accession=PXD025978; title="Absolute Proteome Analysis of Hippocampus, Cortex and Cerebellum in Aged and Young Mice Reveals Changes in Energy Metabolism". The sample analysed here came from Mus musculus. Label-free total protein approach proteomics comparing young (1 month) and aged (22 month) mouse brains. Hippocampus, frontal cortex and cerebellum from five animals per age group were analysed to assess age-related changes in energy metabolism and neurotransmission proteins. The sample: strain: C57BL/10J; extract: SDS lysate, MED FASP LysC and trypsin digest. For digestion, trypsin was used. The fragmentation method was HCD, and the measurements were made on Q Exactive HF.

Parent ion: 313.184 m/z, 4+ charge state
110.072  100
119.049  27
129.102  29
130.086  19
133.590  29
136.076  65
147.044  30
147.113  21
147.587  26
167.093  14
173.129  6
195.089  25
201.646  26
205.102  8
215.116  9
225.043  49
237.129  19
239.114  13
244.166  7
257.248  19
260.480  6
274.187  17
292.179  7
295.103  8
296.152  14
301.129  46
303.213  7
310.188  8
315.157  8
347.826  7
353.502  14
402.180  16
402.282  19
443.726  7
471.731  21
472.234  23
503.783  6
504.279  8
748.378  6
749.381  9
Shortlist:
- RHDLTRLNPK, high, 99%
Modified residues: none; Theoretical neutral mass: 1248.7051 Da; Share of listed intensity explained: 28%; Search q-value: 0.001; Species: Mus musculus; Order not fixed by the main ion series: R1-H2, L4-R6, L7-N8
Explained peaks: 110.072 H immonium; 129.102 y(1)-H2O; 130.086 y(1)-NH3; 147.113 y(1); 147.587 b(2)++; 205.102 b(3)++; 244.166 y(2); 260.480 b(6)+++; 503.783 b(8)++